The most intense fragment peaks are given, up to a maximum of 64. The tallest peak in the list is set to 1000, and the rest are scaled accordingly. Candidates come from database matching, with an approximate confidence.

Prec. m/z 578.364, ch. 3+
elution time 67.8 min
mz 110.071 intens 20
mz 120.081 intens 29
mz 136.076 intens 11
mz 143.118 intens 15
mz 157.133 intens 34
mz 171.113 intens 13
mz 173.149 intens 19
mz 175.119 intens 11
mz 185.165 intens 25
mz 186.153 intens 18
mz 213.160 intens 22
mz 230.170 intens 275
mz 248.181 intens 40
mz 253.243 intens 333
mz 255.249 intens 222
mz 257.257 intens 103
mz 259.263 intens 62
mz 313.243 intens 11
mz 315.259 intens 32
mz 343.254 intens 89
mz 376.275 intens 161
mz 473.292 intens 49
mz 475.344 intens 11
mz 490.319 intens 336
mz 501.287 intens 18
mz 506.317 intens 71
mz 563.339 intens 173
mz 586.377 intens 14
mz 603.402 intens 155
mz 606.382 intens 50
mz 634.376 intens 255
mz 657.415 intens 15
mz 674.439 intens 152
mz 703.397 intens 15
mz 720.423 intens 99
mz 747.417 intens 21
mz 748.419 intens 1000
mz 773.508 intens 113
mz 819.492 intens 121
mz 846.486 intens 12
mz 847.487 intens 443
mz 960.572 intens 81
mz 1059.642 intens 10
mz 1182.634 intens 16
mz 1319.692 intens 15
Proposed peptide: [+229.1629]-LYGANVIVAINK[+229.1629]
Probability: 99%
Calculated mass: 1732.0653 Da | Bonds covered: 11 of 11 | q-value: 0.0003 | Protein: formate--tetrahydrofolate ligase (KIW84_066450, A0A9D4WI23) | Organism: Pisum sativum | Order not shown by the fragments: none
Ion assignments: 136.076 is immonium Y; 143.118 is VA-CO internal; 171.113 is VA internal; 185.165 is VI-CO internal; 213.160 is VI internal; 230.170 is cleaved tag; 315.259 is a1; 343.254 is b1; 376.275 is y1; 473.292 is y2-NH3; 490.319 is y2; 506.317 is b2; 563.339 is b3; 586.377 is y3-NH3; 603.402 is y3; 606.382 is a4; 634.376 is b4; 657.415 is y4-NH3; 674.439 is y4; 720.423 is a5; 748.419 is b5; 773.508 is y5; 819.492 is a6; 847.487 is b6; 960.572 is b7; 1059.642 is b8

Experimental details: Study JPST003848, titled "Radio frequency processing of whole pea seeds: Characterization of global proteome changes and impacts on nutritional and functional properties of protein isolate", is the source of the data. Sample from Lathyrus oleraceus subsp. oleraceus. Experimental condition: material: seed protein isolate. Proteolysis: trypsin. Data were collected on Q Exactive.